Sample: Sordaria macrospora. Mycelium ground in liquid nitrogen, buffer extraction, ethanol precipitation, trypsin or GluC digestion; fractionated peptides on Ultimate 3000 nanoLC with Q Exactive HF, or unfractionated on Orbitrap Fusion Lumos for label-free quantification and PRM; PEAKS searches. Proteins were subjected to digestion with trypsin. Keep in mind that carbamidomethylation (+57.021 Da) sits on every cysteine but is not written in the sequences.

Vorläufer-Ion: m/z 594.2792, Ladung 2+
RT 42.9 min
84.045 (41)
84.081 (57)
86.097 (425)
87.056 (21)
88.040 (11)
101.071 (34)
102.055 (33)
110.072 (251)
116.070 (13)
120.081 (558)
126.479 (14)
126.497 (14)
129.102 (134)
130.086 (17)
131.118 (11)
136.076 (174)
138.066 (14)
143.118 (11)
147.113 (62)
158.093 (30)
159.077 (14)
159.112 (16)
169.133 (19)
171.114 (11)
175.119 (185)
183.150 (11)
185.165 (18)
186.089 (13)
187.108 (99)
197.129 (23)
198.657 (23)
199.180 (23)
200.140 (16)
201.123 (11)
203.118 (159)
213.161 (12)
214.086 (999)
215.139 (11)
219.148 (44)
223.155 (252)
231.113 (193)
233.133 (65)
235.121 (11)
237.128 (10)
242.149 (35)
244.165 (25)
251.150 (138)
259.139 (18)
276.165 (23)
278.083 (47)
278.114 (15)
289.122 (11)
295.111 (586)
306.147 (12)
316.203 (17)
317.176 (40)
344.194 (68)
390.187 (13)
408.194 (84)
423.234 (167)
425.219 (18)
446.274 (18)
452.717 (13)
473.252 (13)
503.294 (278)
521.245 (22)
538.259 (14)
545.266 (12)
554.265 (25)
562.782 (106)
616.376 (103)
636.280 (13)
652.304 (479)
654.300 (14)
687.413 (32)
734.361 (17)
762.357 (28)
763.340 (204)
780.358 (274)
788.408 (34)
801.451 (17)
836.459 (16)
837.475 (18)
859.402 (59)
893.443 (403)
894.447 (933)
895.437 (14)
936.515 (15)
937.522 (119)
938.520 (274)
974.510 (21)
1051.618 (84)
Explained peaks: 295.111 [b2], 120.081 [immonium F], 652.304 [y6], 86.097 [immonium L/I], 893.443 [y8], 780.358 [y7], 763.340 [y7-17], 231.113 [b2-64], 175.119 [y1], 423.234 [y3], 408.194 [b3], 344.194 [b3-64], 84.045 [immonium Q-17], 101.071 [immonium Q], 158.093 [y1-17], 762.357 [y7-18], 276.165 [y2], 259.139 [y2-17], 538.259 [y4], 390.187 [b3-18], 88.040 [immonium D]
Shortlist:
1) FM[+15.9949]LQGGDFTR	99%
Elemental formula: C52H78N14O16S
Calculated mass: 1186.5441 Da
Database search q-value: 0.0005
Protein match: Peptidyl-prolyl cis-trans isomerase (SMACR_01404, A0A8S8ZUD7)
Peptide ends: one end was not made by the enzyme